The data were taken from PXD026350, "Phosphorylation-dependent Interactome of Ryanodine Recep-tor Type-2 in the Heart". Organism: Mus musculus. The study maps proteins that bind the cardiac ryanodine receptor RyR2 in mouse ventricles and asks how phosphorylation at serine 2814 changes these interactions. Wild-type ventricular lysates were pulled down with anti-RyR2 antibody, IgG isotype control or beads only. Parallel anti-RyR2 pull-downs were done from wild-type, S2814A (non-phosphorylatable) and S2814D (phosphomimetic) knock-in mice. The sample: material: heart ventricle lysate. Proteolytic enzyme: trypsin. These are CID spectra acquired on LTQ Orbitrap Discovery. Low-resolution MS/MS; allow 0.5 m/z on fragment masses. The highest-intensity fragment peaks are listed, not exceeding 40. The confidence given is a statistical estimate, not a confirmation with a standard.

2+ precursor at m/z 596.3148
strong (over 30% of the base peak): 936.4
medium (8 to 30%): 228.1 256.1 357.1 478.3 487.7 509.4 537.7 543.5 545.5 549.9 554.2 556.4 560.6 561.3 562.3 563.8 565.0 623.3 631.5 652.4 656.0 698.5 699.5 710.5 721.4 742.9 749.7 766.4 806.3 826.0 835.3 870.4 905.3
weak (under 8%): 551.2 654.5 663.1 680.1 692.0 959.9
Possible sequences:
1) (cam)-VVTNQDGVFR - likely, 65%
Neutral mass: 1190.615 Da
Fragment ions:
m/z 936.4: y8
m/z 228.1: a2
m/z 478.3: y4
m/z 256.1: b2
m/z 835.3: y7
m/z 721.4: y6
m/z 870.4: b8
m/z 357.1: b3